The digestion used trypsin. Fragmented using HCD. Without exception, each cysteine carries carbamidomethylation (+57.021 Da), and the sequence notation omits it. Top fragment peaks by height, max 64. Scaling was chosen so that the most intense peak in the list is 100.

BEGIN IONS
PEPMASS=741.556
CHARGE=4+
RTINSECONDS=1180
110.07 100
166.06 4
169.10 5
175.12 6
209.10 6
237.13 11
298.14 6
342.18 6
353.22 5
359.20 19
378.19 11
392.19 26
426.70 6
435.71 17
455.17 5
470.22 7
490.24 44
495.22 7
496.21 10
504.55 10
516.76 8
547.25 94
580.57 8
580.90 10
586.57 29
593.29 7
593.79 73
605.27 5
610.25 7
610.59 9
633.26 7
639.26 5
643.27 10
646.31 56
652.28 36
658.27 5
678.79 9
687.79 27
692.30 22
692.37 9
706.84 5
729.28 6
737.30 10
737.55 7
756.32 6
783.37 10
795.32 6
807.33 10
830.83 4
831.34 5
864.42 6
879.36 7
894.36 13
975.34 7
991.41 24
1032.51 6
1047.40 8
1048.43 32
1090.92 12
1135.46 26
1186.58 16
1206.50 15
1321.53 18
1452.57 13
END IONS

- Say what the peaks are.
  H immonium	110.07
b5	547.25
b6	646.31
y4	490.24
b13^2	652.28
y10	1048.43
b17^3	586.57
b14^2	687.79
b7^2	392.19
y11	1135.46
y9	991.41
y6	692.30
y3	359.20
y13	1321.53
b8^2	435.71
y12	1206.50
y14	1452.57
y8	894.36
y22^2	1090.92
internal VH	237.13
y7	807.33
b15^3	504.55
b13-18^2	643.27
b7	783.37
p-17^4	737.30
y9^2	496.21
b18^3 iso1	610.59
b14-18^2	678.79
y21^2	1047.40
b18^3	610.25
p-17^4 iso1	737.55
b9-18^2	470.22
b17^2	879.36
b15^2	756.32
internal AH	209.10
b8-18^2	426.70
y1	175.12
y15^2	795.32
y3-17	342.18
y16^2 iso1	831.34
b19^3	639.26
internal DAHM	455.17
y5	605.27
b20^3	658.27
y16^2	830.83

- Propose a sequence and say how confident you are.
  1) TRSSDVHSSGSSDAHMDASGPSDSDMPSR, probability 0.99